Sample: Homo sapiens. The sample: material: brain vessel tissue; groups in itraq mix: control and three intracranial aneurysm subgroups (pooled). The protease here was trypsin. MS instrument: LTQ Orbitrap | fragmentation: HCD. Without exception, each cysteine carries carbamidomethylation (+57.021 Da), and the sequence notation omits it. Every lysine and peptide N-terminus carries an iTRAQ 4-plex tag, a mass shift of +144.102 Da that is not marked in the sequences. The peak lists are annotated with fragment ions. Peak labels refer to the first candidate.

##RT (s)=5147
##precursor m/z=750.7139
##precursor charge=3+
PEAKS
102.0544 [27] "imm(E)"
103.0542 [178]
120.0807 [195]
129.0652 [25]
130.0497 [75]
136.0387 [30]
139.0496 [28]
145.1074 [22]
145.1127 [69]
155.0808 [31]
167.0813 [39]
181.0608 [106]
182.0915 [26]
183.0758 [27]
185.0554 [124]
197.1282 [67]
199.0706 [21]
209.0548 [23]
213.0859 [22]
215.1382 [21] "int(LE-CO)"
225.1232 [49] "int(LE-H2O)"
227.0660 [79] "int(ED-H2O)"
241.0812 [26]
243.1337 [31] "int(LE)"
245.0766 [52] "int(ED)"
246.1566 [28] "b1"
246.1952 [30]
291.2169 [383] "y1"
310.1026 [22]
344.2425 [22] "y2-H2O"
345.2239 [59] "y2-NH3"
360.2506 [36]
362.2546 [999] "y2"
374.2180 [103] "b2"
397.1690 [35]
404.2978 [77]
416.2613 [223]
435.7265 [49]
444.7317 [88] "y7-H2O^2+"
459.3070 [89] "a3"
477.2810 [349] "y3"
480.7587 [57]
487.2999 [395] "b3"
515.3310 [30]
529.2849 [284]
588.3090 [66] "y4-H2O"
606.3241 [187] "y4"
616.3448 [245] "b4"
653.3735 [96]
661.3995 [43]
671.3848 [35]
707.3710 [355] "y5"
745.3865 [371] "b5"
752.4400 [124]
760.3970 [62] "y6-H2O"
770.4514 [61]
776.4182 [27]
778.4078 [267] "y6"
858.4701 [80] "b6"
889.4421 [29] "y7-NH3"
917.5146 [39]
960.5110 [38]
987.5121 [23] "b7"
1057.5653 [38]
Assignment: TQLEELEDELQATEDAK [secure, 99%]
Modified residues: only the fixed ones
Chemical formula: C89[13C]6H156N22[15N]2O38
Calculated monoisotopic mass: 2249.1154 Da
Share of listed intensity explained: 64%
Measured neutral mass: 2249.120 Da